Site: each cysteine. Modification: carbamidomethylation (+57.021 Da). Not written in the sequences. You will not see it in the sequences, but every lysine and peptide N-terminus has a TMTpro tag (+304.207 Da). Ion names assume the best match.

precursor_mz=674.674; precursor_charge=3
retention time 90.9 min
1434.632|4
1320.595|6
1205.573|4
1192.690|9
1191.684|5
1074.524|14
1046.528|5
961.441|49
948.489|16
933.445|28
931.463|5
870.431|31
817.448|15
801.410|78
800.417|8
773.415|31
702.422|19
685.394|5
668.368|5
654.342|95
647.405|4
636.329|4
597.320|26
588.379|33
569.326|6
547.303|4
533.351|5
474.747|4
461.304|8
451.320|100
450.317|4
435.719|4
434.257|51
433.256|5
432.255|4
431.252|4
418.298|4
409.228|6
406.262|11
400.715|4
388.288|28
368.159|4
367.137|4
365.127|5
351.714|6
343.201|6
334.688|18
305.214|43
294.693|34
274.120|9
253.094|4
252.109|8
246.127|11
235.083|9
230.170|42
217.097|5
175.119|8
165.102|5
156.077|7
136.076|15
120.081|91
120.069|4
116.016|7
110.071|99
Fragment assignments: 451.320 -> y1, 110.071 -> imm. H, 654.342 -> b3, 120.081 -> imm. F, 801.410 -> b4, 434.257 -> b1, 961.441 -> b5, 305.214 -> whole tag, 294.693 -> y2++, 588.379 -> y2, 773.415 -> a4, 933.445 -> a5, 597.320 -> b2, 702.422 -> y3, 948.489 -> y5, 817.448 -> y4, 136.076 -> imm. Y, 1074.524 -> b6, 246.127 -> internal CI-CO, 406.262 -> a1, 274.120 -> internal CI, 800.417 -> y4-NH3, 252.109 -> internal NH, 351.714 -> y3++, 1320.595 -> b8, 343.201 -> y3-NH3++, 409.228 -> y4++, 569.326 -> a2, 931.463 -> y5-NH3, 685.394 -> y3-NH3, 365.127 -> internal GFC, 1046.528 -> a6, 368.159 -> internal YGF, 474.747 -> y5++, 1434.632 -> b9, 400.715 -> y4-NH3++, 636.329 -> b3-H2O, 1205.573 -> b7, 367.137 -> internal DNH
Rank 1: EYGFCIMDNHK
Probability: 99%
Lower-ranked matches: n/a
Modified residues: only the fixed ones; Cleavages seen: 10 of 10; Protein: DNA topoisomerase 1 (TOP1, P11387); Position in protein: 337-347; Taxon: Homo sapiens; Order not fixed by the main ion series: none

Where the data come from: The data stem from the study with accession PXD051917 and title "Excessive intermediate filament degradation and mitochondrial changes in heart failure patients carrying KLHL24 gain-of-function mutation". The sample was obtained from Homo sapiens. Digestion of the proteins employed trypsin. These are HCD spectra acquired on Orbitrap Exploris 480.